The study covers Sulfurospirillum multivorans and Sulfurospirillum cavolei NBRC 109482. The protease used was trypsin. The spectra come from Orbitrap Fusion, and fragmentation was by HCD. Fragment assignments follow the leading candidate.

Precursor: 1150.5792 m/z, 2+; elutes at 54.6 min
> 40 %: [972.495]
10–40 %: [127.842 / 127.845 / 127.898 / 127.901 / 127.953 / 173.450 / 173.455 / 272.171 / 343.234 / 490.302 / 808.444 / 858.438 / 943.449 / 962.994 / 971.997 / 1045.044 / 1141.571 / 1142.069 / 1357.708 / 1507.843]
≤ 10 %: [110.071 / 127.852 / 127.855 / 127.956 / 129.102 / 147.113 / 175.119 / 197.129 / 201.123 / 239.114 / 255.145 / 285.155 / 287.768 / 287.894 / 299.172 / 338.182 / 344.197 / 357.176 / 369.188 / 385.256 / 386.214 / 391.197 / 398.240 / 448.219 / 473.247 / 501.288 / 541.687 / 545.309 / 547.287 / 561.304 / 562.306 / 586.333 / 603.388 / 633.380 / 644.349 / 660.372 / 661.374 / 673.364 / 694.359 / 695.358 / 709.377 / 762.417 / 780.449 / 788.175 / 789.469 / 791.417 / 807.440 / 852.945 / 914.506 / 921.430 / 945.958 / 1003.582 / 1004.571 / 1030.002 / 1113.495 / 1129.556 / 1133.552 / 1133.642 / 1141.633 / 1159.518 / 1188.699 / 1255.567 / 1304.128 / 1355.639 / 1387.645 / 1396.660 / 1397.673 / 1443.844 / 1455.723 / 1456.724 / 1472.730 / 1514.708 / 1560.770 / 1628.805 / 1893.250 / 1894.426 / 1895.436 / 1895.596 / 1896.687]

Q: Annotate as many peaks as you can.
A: 175.119 -> y1, 255.145 -> y2-NH3, 272.171 -> y2, 285.155 -> int(LNG), 357.176 -> b4, 369.188 -> y3-NH3, 386.214 -> y3, 473.247 -> y4, 586.333 -> y5, 673.364 -> y6, 858.438 -> y16++, 914.506 -> y9, 943.449 -> b9, 972.495 -> y18++, 1030.002 -> y19++, 1141.571 -> p-H2O++, 1141.633 -> y11, 1142.069 -> p-NH3++, 1159.518 -> b11, 1357.708 -> y13, 1455.723 -> y14-NH3, 1456.724 -> y14-NH3 iso1, 1472.730 -> y14, 1514.708 -> b15

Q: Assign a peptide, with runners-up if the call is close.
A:
1. AGIDVERSDSELNGALSLSNPR (confidence 0.99)

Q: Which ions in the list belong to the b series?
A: b4, b9, b11 and b15.

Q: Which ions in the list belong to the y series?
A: y1, y2, y3, y4, y5, y6, y9, y11, y13, y14, y16, y18 and y19.